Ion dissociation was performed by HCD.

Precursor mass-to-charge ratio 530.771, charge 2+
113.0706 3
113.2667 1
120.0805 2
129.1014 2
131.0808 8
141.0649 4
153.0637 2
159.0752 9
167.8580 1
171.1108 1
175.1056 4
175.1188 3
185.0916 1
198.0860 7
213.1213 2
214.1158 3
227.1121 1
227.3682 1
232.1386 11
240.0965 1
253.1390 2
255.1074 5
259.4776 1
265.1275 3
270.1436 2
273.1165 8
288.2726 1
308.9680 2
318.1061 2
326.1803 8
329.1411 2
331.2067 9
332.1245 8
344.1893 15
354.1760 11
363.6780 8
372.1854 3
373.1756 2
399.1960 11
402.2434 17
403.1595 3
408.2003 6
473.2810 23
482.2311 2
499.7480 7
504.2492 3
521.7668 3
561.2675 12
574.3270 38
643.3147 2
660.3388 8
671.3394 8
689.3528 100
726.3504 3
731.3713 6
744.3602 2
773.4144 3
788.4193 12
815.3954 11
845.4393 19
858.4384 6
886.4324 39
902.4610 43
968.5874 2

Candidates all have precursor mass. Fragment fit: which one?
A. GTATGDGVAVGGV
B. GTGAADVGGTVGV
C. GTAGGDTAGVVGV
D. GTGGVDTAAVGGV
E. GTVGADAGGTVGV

Option D.

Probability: 85%
Fragment annotation: y2 (175.1056); y6 (473.2810); y7 (574.3270); y8 (689.3528); y9 (788.4193); y10 (845.4393); y11 (902.4610); b2 (159.0752); b4 (273.1165); b5 (372.1854); b11 (886.4324); y8-H2O (671.3394); b2-H2O (141.0649); b3-H2O (198.0860); b4-H2O (255.1074); b5-H2O (354.1760); a2 (131.0808); a11 (858.4384); precursor-H2O++ (521.7668); internal GVDT (373.1756)